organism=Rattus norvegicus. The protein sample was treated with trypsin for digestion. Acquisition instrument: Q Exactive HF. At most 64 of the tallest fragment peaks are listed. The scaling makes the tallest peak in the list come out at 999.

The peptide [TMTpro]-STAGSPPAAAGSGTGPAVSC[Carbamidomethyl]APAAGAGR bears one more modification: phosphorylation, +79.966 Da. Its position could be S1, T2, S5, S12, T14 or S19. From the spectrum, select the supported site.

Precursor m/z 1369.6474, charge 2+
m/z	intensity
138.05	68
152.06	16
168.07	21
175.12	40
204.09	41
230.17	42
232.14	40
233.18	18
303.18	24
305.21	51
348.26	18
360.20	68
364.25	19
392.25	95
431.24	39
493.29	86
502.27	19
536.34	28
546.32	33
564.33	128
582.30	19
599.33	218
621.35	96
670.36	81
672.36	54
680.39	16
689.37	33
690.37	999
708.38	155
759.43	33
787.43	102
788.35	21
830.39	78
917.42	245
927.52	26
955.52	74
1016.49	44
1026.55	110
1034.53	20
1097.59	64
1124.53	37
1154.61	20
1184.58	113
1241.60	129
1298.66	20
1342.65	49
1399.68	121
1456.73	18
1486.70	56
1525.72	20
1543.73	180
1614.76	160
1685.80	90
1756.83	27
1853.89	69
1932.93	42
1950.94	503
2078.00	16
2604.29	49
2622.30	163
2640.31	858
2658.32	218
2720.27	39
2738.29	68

A modification at S5 accounts for b(2) at 493.29, b(3) at 564.33 and b(4) at 621.35, whereas one at T2 does not. Evidence: b(1) at 392.25, b(3) at 564.33 and b(4) at 621.35. Fits S5. Does not fit S1. ion(s): y(18) at 1543.73, y(19) at 1614.76 and y(23) at 1950.94 | fits: S5 | does not fit: S12. It is on S5, making the peptide [TMTpro]-STAGS[Phospho]PPAAAGSGTGPAVSC[Carbamidomethyl]APAAGAGR.

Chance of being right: 99%
Fragment assignments:
175.12,y(1)
232.14,y(2)
303.18,y(3)
305.21,tag ion
360.20,y(4)
364.25,a(1)
392.25,b(1)
431.24,y(5)
493.29,b(2)
502.27,y(6)
536.34,a(3)
546.32,b(3)-H2O
564.33,b(3)
582.30,y(7)-NH3
599.33,y(7)
621.35,b(4)
670.36,y(8)
690.37,b(5)-H3PO4
787.43,b(6)-H3PO4
788.35,b(5)
830.39,y(9)
917.42,y(10)
955.52,b(8)-H3PO4
1016.49,y(11)
1026.55,b(9)-H3PO4
1097.59,b(10)-H3PO4
1124.53,b(9)
1154.61,b(11)-H3PO4
1184.58,y(13)
1241.60,y(14)
1298.66,b(13)-H3PO4
1342.65,y(15)
1399.68,y(16)
1456.73,b(15)-H3PO4
1486.70,y(17)
1525.72,y(18)-H2O
1543.73,y(18)
1614.76,y(19)
1685.80,y(20)
1756.83,y(21)
1853.89,y(22)
1932.93,y(23)-H2O
1950.94,y(23)
2738.29,p